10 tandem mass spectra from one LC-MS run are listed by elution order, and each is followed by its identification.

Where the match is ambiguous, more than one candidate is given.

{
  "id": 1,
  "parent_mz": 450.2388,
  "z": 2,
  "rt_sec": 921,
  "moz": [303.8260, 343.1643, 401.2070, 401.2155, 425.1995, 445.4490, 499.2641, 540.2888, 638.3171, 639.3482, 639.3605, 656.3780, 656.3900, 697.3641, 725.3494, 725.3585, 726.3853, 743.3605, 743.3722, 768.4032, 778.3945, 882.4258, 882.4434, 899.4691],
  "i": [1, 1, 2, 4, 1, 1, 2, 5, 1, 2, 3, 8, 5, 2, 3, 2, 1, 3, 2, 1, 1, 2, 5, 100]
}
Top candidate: NEVRPER
How sure: high, 99%
Next best: none in contention
Fragment ions: 343.16 b3, 401.22 y3, 499.26 b4, 540.29 y4-17, 639.36 y5-17, 656.38 y5, 697.36 a6, 725.36 b6, 768.40 y6-17, 899.47 precursor

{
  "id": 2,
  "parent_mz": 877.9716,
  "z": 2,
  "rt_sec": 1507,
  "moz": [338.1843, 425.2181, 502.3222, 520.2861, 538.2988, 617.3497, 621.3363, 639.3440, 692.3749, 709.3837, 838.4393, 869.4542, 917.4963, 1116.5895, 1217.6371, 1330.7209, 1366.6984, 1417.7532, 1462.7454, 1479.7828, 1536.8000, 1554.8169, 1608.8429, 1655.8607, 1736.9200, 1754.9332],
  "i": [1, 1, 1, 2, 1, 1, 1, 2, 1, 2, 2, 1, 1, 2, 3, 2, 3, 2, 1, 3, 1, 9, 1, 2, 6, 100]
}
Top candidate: VTHSLTAQGKDDLIEK
How sure: high, 99%
Next best: none in contention
Fragment ions: 338.18 b3, 425.22 b4, 502.32 y4, 520.29 b5-18, 538.30 b5, 617.35 y5, 621.34 b6-18, 639.34 b6, 692.37 b7-18, 709.38 y13^2+, 838.44 b8, 869.45 precursor-17^2+, 917.50 y8, 1116.59 y10, 1217.64 y11, 1330.72 y12, 1366.70 b13, 1417.75 y13, 1462.75 b14-17, 1479.78 b14, 1536.80 y14-18, 1554.82 y14, 1608.84 b15, 1655.86 y15, 1754.93 precursor

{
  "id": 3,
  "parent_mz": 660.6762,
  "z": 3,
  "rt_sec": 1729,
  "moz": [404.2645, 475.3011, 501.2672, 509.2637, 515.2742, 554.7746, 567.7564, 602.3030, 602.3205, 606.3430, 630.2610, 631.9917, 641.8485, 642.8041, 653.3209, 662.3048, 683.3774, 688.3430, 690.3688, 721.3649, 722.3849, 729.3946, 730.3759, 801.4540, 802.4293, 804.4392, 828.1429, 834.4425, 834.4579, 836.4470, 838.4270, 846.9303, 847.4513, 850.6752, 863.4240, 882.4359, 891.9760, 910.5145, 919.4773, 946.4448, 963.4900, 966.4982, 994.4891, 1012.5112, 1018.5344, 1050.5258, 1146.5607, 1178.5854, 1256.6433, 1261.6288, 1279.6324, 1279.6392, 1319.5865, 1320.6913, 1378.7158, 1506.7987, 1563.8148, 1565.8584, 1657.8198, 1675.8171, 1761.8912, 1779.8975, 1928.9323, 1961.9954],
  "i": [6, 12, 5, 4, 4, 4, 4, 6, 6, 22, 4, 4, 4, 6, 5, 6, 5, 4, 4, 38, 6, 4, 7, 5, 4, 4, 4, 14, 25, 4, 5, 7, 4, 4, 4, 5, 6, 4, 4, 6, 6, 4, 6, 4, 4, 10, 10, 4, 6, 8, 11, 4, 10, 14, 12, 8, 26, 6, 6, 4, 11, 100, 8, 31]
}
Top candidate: SLSEGKVTQSEIDMATKR
How sure: high, 99%
Next best: none in contention
Fragment ions: 404.26 y3, 475.30 y4, 509.26 b10^2+, 602.32 b6, 606.34 y5, 683.38 b7-18, 721.36 y6, 802.43 b8, 834.44 y7, 838.43 y15-17^2+, 846.93 y15^2+, 963.49 y8, 1050.53 y9, 1146.56 b11, 1178.59 y10, 1261.63 y11-18, 1279.63 y11, 1378.72 y12, 1506.80 y13, 1563.81 y14, 1675.82 y15-17, 1761.89 y16-18, 1779.90 y16

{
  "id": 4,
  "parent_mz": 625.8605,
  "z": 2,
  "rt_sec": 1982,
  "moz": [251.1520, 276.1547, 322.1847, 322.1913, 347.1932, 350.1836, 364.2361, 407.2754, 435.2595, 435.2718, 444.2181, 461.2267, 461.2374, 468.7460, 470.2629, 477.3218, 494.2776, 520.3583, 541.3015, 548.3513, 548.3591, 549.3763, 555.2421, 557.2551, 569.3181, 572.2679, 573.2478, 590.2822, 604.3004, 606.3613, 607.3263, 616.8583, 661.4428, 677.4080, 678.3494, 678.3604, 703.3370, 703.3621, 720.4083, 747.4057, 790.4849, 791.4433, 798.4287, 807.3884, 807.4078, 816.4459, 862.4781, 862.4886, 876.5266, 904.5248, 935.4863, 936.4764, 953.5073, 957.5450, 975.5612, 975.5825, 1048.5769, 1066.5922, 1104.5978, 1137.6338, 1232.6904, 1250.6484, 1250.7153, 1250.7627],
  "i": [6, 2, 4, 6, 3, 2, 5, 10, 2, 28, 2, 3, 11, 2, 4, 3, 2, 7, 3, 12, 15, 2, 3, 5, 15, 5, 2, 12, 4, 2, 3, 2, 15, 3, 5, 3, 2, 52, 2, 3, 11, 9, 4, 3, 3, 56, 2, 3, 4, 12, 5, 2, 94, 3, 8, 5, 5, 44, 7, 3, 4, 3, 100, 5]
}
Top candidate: IALHIIENAEK
How sure: high, 99%
Next best: none in contention
Fragment ions: 251.15 int LH, 276.15 y2, 347.19 y3, 364.24 int LHI, 407.28 a4, 435.27 b4, 461.24 y4, 468.75 y8-17^2+, 470.26 int IIEN, 477.32 int LHII, 520.36 a5, 548.36 b5, 569.32 y10^2+, 572.27 y5-18, 573.25 y5-17, 590.28 y5, 616.86 precursor-18^2+, 661.44 b6, 703.36 y6, 790.48 b7, 798.43 y7-18, 816.45 y7, 876.53 a8, 904.52 b8, 935.49 y8-18, 936.48 y8-17, 953.51 y8, 957.55 b9-18, 975.56 b9, 1048.58 y9-18, 1066.59 y9, 1104.60 b10, 1137.63 y10, 1250.72 precursor

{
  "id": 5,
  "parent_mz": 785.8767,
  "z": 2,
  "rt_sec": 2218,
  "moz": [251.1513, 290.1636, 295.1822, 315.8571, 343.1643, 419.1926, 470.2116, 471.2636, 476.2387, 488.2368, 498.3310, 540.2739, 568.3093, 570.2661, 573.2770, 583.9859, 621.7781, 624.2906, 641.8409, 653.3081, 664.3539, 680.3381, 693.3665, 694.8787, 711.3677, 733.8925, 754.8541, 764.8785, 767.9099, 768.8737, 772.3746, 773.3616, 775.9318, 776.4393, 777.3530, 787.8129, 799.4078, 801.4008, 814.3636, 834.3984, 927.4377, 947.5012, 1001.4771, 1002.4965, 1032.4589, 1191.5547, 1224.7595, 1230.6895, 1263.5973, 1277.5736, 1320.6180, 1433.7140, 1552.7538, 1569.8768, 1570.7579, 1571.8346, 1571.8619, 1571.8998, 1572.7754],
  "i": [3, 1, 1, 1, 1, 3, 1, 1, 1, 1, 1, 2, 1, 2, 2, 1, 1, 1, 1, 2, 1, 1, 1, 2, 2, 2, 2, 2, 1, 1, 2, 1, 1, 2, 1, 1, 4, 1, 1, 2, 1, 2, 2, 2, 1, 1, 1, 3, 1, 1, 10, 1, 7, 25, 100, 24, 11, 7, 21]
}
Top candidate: HLGFDTTPYGTSFK
How sure: fairly high, 90%
Next best: none in contention
Fragment ions: 251.15 b2, 290.16 b3-18, 570.27 b5, 653.31 b6-18, 772.37 b7, 777.35 precursor-17^2+, 799.41 y7, 1001.48 y9, 1032.46 b9, 1263.60 y11, 1277.57 b12, 1320.62 y12, 1433.71 y13, 1570.76 precursor

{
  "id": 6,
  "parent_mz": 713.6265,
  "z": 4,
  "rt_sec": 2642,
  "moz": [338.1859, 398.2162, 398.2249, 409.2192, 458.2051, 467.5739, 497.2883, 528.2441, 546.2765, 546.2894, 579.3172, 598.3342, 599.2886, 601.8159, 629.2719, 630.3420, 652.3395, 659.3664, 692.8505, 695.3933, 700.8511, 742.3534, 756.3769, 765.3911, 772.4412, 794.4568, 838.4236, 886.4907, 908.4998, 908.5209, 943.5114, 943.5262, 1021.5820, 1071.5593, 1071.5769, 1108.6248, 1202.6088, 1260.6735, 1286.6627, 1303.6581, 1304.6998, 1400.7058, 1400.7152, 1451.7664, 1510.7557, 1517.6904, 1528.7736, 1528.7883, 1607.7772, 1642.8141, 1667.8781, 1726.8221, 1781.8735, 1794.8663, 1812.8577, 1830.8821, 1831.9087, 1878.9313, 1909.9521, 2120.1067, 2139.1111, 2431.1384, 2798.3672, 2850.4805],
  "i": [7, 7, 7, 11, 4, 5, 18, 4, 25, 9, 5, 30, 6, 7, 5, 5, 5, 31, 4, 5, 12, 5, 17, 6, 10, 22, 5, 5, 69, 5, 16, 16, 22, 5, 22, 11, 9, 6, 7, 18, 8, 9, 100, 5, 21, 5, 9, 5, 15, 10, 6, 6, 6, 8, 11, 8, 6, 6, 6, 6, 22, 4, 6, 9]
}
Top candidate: FIHVTPVNLSTNQPTMQGNIIHAYR
How sure: high, 99%
Next best: none in contention
Fragment ions: 338.19 y2, 398.22 b3, 409.22 y3, 458.21 int QPTM, 467.57 y12^3+, 497.29 b4, 546.28 y4, 546.29 b10-17^2+, 598.33 b5, 601.82 y10^2+, 629.27 int PTMQGN, 652.34 y11^2+, 659.37 y5, 695.39 b6, 700.85 y12^2+, 756.38 y13-17^2+, 772.44 y6, 794.46 b7, 886.49 y7, 908.50 b8, 943.51 y8, 1021.58 b9, 1071.58 y9, 1108.62 b10, 1202.61 y10, 1303.66 y11, 1400.71 y12, 1451.77 b13, 1510.76 y13-18, 1528.77 y13, 1642.81 y14, 1726.82 y15-17, 1812.86 y16-18, 1830.88 y16, 2139.11 y19-18

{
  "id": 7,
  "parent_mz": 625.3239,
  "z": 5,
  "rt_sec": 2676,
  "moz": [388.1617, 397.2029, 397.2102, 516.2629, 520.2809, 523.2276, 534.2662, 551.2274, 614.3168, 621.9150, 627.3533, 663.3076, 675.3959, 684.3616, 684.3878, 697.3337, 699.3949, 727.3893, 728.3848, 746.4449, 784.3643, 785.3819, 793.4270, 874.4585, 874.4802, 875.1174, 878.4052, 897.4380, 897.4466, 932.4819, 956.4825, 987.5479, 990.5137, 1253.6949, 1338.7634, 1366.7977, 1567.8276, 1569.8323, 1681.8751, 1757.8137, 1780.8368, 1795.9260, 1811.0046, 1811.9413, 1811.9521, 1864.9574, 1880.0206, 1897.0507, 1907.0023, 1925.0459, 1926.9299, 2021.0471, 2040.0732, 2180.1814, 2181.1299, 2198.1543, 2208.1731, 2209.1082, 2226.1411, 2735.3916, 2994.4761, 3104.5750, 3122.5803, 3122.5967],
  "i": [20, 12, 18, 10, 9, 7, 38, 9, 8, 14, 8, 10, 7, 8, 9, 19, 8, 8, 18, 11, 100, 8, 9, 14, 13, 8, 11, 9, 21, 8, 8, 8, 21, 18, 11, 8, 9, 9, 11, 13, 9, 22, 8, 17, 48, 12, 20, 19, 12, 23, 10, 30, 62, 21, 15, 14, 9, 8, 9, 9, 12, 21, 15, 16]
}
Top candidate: KDGSLVERPTIGLSDKDIDWLSYHYSK
How sure: fairly high, 90%
Next best: none in contention
Fragment ions: 388.16 int SYH, 397.21 y3, 516.26 y4-18, 534.27 y4, 551.23 int SYHY, 621.92 precursor-17^5+, 627.35 b12^2+, 697.33 y5, 784.36 y6, 897.45 y7, 1253.69 b12, 1811.95 b17, 1897.05 a18, 1907.00 b18-18, 1925.05 b18, 1926.93 y16, 2040.07 b19, 2198.15 a20, 2208.17 b20-18, 2209.11 b20-17, 2226.14 b20, 2735.39 y23, 2994.48 y26, 3122.60 precursor

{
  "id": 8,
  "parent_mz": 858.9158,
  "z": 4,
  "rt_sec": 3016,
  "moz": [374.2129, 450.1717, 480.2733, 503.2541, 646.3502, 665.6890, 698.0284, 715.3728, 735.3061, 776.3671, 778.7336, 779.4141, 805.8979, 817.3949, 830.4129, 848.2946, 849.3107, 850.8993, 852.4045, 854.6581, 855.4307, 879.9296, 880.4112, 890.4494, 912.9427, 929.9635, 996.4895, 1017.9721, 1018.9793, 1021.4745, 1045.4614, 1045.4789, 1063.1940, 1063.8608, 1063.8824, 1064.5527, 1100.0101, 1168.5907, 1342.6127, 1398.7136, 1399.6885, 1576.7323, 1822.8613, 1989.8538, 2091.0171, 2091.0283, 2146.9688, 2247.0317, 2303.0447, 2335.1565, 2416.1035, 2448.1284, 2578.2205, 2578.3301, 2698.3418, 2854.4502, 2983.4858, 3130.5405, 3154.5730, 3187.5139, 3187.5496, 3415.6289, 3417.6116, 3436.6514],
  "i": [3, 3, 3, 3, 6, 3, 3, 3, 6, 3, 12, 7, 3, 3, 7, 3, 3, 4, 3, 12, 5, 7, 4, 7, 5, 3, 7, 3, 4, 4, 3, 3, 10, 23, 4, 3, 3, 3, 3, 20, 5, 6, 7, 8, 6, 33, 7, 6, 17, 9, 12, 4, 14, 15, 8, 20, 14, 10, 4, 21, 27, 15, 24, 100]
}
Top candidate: NMGFEGVHLDIEPHVFPDYKDNVELYAQR
How sure: fairly high, 90%
Next best: none in contention
Fragment ions: 374.21 y3, 450.17 b4, 735.31 b7, 779.41 y6, 805.90 y13^2+, 852.40 b22^3+, 854.66 precursor-17^4+, 1017.97 b18^2+, 1063.19 y27^3+, 1342.61 b12, 1398.71 y11, 1576.73 b14, 1822.86 b16, 2091.03 y17, 2698.34 y22, 2854.45 y24, 2983.49 y25, 3130.54 y26, 3187.55 y27

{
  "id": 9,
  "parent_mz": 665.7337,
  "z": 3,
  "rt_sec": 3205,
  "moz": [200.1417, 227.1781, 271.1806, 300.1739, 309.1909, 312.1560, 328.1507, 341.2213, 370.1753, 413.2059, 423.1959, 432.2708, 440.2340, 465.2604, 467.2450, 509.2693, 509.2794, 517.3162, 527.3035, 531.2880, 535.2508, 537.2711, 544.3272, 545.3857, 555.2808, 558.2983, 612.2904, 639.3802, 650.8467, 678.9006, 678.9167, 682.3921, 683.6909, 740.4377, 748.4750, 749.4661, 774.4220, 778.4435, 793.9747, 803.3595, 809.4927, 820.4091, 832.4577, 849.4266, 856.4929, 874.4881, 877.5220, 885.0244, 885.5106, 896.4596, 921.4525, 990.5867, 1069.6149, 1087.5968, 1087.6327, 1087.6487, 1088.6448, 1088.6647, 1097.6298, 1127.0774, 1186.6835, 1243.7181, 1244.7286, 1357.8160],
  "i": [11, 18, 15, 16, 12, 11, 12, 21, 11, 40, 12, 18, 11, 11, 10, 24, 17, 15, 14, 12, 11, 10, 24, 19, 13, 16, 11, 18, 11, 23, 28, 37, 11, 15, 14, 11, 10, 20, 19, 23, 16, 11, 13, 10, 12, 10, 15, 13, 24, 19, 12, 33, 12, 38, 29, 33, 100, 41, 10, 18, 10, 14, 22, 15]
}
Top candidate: LINANILGVPLETIATSKK
How sure: fairly high, 90%
Next best: none in contention
Fragment ions: 227.18 b2, 341.22 b3, 509.27 b5-17, 544.33 y10^2+, 639.38 b6, 678.90 y13^2+, 809.49 b8, 885.02 y17^2+, 990.59 y9, 1069.61 y10-18, 1087.63 y10, 1186.68 y11, 1243.72 y12

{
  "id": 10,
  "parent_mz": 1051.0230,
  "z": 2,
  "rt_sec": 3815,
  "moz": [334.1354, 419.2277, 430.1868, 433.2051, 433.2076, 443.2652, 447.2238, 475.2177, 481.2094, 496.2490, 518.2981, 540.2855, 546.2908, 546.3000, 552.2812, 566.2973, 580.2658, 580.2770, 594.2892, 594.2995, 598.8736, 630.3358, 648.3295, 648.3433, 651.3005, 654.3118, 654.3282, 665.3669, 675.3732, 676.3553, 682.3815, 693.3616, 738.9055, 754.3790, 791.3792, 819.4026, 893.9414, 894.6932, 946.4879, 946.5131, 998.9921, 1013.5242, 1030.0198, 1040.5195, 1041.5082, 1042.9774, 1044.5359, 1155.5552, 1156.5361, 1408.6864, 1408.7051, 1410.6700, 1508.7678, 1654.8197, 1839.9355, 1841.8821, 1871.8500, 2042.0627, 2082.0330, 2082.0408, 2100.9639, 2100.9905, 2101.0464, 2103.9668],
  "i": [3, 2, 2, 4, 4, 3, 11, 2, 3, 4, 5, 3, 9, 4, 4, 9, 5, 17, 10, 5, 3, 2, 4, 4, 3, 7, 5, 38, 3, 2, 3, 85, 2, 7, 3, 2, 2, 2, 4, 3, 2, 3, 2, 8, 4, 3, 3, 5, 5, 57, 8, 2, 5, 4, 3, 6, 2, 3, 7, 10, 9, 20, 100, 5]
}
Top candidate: LFGEFVPGVDSWLSASYAR
How sure: fairly high, 90%
Next best: none in contention
Fragment ions: 419.23 a4, 433.21 int GEFV, 447.22 b4, 481.21 int FGEF, 496.25 y4, 566.30 a5, 594.29 b5, 654.33 y6, 665.37 a6, 693.36 b6, 754.38 y14^2+, 819.40 y15-17^2+, 946.51 b9, 1040.52 y9, 1155.56 y10, 1408.69 y13, 1654.82 y15, 2101.05 precursor

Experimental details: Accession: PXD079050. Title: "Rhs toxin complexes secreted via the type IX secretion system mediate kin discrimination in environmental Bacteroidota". Taxon: Chryseobacterium nematophagum. Sample conditions: material: culture supernatant (secreted proteins); genotype: wild type; time: overnight culture; extract: TCA precipitation. The proteins had been digested by trypsin. Measured on timsTOF HT.